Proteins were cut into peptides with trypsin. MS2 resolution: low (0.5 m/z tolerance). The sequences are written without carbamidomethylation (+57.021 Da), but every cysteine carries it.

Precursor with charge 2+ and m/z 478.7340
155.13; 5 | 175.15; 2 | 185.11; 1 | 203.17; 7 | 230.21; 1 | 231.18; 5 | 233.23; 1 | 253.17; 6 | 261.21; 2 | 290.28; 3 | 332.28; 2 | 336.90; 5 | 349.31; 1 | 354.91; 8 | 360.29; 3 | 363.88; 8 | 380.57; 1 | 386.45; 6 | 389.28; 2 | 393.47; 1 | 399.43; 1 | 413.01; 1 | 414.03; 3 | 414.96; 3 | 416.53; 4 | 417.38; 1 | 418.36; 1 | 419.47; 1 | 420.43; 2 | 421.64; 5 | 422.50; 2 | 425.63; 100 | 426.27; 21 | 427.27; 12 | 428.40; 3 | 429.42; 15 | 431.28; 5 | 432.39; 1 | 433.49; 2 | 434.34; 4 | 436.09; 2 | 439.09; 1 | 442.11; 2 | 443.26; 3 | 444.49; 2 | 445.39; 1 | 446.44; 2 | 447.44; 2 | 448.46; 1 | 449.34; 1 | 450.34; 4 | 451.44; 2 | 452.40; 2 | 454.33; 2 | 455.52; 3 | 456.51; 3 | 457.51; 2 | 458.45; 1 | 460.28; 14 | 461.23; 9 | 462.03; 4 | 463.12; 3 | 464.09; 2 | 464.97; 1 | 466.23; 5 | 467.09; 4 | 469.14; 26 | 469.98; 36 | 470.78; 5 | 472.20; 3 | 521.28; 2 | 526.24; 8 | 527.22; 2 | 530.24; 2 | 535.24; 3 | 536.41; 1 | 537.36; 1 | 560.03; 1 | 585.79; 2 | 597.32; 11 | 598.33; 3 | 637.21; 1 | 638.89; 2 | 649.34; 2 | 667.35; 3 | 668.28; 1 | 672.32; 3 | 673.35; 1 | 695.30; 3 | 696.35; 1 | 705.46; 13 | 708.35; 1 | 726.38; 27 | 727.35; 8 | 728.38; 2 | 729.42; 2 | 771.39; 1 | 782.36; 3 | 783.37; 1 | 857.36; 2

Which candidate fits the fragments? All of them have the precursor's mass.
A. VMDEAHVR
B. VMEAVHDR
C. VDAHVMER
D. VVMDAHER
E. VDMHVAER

Candidate B.

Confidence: 99%
Peak assignments: y1 +R (175.15), y3 +HD (427.27), y4 +V (526.24), y5 +A (597.32), y6 +E (726.38), y6^2+ (363.88), y7^2+ +M (429.42), b2 +VM (231.18), b3 +E (360.29), b4 +A (431.28), b6 +VH (667.35), b7 +D (782.36), y6-H2O^2+ (354.91), a2 (203.17), a3 (332.28), prec-H2O^2+ (469.98), y3 M+1 (428.40), b4 M+1 (432.39), y4 M+1 (527.22), y5 M+1 (598.33), b6 M+1 (668.28), y6 M+1 (727.35), b7 M+1 (783.37)